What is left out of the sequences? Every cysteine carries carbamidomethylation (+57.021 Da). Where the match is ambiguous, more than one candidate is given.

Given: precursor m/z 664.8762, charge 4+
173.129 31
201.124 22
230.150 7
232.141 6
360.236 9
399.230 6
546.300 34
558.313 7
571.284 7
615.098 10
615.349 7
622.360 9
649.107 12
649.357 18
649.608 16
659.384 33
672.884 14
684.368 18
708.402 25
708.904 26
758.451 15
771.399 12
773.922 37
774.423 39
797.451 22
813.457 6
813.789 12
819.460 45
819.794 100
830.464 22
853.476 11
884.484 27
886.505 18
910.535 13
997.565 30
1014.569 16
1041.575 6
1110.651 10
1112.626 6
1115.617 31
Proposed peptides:
1) VTPSRTEIIIMATKTQQVLGEKGR 99%
Theoretical neutral mass: 2655.4742 Da
Precursor mass error: +0.6 ppm
Share of listed intensity explained: 82%
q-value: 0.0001
Interpreted peaks:
173.129 31 a2
201.124 22 b2
230.150 7 internal TK
232.141 6 y2
360.236 9 y3
399.230 6 unknown
546.300 34 y5
558.313 7 y10++
571.284 7 internal PSRTE
615.098 10 unknown
615.349 7 unknown
622.360 9 y11++
649.107 12 unknown
649.357 18 unknown
649.608 16 unknown
659.384 33 y6
672.884 14 y12++
684.368 18 internal PSRTEI
708.402 25 y13++
708.904 26 y13++ isotope
758.451 15 y7
771.399 12 b7
773.922 37 y14++
774.423 39 y14++ isotope
797.451 22 unknown
813.457 6 b15-NH3++
813.789 12 unknown
819.460 45 y22+++
819.794 100 y22+++ isotope
830.464 22 y15++
853.476 11 unknown
884.484 27 b8
886.505 18 y8
910.535 13 unknown
997.565 30 b9
1014.569 16 y9
1041.575 6 unknown
1110.651 10 b10
1112.626 6 unknown
1115.617 31 y10

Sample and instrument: In terms of species, the sample is from Drosophila melanogaster. Sample conditions: material: ovary; genotype: transgenic Zucchini-TurboID; treatment: bait: Zucchini-TurboID; extract: streptavidin-enriched biotinylated peptides. Proteolysis was carried out with trypsin. Spectra were acquired by HCD fragmentation; the instrument was Orbitrap Eclipse.